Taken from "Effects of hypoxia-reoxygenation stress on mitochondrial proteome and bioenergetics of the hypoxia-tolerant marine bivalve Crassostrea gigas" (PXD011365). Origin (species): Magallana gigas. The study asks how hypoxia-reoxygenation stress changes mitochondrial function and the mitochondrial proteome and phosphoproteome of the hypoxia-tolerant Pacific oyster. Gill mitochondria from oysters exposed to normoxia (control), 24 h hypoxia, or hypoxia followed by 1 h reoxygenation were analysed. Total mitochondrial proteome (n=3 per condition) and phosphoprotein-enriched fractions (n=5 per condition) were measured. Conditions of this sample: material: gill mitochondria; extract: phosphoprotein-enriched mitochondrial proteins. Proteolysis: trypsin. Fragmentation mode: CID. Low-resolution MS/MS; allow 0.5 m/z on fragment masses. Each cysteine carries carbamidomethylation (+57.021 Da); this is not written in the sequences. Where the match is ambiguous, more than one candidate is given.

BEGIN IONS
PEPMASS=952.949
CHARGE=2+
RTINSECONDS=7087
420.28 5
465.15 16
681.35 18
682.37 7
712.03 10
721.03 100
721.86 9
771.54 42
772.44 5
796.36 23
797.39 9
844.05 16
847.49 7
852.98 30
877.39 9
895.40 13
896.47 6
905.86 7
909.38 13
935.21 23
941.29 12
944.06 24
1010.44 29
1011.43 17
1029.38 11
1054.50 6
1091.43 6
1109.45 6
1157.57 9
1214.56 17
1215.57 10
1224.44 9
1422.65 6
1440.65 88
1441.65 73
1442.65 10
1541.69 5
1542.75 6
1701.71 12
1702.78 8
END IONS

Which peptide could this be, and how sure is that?
AEYTPEGFTLDGSSFVGK [0.99]

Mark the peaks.
- 465.15: b4
- 681.35: y7
- 682.37: y7 isotope
- 712.03: y14-18^2
- 721.03: y14^2
- 771.54: y15^2
- 796.36: y8
- 797.39: y8 isotope
- 844.05: y16-18^2
- 852.98: y16^2
- 877.39: b8-18
- 895.40: b8
- 896.47: b8 isotope
- 909.38: y9
- 944.06: precursor-18^2
- 1010.44: y10
- 1011.43: y10 isotope
- 1091.43: b10-18
- 1109.45: b10
- 1157.57: y11
- 1214.56: y12
- 1215.57: y12 isotope
- 1224.44: b11
- 1422.65: y14-18
- 1440.65: y14
- 1441.65: y14 isotope
- 1541.69: y15
- 1542.75: y15 isotope
- 1701.71: b16
- 1702.78: b16 isotope